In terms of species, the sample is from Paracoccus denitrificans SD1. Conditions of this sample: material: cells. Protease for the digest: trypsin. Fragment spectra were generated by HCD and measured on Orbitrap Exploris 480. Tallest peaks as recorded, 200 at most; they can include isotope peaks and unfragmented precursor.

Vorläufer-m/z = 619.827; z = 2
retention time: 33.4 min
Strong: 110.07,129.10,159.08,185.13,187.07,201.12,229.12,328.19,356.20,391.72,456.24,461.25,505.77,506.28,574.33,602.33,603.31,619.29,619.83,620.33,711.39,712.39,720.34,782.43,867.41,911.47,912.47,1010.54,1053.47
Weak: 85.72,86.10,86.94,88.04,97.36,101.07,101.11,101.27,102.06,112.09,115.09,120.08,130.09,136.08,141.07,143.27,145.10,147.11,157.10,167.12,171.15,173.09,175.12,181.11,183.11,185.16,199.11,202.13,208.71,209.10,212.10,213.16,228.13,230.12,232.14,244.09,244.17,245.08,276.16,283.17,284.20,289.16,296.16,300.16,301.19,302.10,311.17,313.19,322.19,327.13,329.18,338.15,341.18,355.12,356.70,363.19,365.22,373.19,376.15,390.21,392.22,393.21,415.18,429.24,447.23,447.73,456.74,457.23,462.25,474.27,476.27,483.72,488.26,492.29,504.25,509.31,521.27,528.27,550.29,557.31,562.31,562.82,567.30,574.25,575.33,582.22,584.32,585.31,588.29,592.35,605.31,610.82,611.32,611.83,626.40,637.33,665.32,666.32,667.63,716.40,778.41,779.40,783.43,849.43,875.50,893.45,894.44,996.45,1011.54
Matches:
#1 DLVEAHLATGGR - 0.99
Modified residues: none | Chemical formula: C52H87N17O18 | Theoretical neutral mass: 1237.6415 Da | Matched intensity: 74% | Cleavages seen: 11 of 11 | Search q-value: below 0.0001 | Neutral mass: 1237.639 Da
Peak annotations: immonium L/I (86.10), a1 (88.04), immonium E (102.06), immonium H (110.07), immonium R-NH3 (112.09), int TG-H2O (141.07), int AT-CO (145.10), int TG (159.08), int AT (173.09), y1 (175.12), int AH-CO (181.11), int LA (185.13), int LV-CO (185.16), a2 (201.12), a2+i (202.13), int AH (209.10), int LV (213.16), b2 (229.12), y2 (232.14), y3 (289.16), int VEA (300.16), int AHL (322.19), b3 (328.19), int EAH (338.15), y7^2 (356.20), y7^2+i (356.70), y4-NH3 (373.19), y4 (390.21), y8^2 (391.72), y8^2+i (392.22), y9-H2O^2 (447.23), y9-H2O^2+i (447.73), y9^2 (456.24), y9^2+i (456.74), b4 (457.23), y5 (461.25), y5+i (462.25), y10^2 (505.77), y10^2+i (506.28), b5 (528.27), y11^2 (562.31), y11^2+i (562.82), y6 (574.33), y6+i (575.33), p-H2O^2 (610.82), p-NH3^2 (611.32), p^2 (619.83), p^2+i (620.33), a6 (637.33), b6 (665.32), b6+i (666.32), y7 (711.39), y7+i (712.39), b7 (778.41), y8 (782.43), y8+i (783.43), y9-H2O (893.45), y9-NH3 (894.44), y9 (911.47), y9+i (912.47), y10 (1010.54), y10+i (1011.54)